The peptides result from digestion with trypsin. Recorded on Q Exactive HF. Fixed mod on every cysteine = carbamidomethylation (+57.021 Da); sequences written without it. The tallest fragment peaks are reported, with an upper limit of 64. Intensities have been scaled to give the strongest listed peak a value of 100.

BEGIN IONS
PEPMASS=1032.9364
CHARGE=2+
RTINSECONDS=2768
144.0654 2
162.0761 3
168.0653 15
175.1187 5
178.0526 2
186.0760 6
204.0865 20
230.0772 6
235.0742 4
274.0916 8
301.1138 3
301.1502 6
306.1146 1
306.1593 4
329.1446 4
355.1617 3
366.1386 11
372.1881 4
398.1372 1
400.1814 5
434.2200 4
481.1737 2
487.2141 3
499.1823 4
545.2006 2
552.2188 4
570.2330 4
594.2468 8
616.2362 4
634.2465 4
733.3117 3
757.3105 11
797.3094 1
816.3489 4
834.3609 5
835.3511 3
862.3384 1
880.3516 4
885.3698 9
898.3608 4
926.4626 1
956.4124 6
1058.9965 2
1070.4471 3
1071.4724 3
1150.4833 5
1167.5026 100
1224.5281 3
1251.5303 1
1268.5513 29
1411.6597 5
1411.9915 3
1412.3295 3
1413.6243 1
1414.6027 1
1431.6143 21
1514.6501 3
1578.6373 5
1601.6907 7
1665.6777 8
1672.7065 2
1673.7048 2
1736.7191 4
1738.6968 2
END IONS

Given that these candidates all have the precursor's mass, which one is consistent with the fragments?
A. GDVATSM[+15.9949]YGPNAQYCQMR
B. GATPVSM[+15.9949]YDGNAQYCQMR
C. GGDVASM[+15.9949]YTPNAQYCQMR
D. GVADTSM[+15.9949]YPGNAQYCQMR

The answer is GGDVASM[+15.9949]YTPNAQYCQMR, option C.

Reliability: near certain
Peaks accounted for: 1167.5026 is y9, 1268.5513 is y10, 1431.6143 is y11, 757.3105 is y5, 885.3698 is y6, 594.2468 is y4, 1665.6777 is y13, 1601.6907 is y13-CH4SO, 956.4124 is y7, 301.1502 is a4, 230.0772 is b3, 175.1187 is y1, 400.1814 is b5, 1150.4833 is y9-NH3, 1578.6373 is y12, 834.3609 is b9-CH4SO, 329.1446 is b4, 634.2465 is b7, 372.1881 is a5, 1736.7191 is y14, 880.3516 is b9-H2O, 898.3608 is b9, 434.2200 is y3, 616.2362 is b7-H2O, 235.0742 is internal SM[+15.9949], 499.1823 is internal SM[+15.9949]YT, 306.1593 is y2, 733.3117 is b8-CH4SO, 1514.6501 is y12-CH4SO, 487.2141 is b6, 1070.4471 is y8, 1251.5303 is y10-NH3, 398.1372 is internal SM[+15.9949]Y, 797.3094 is b8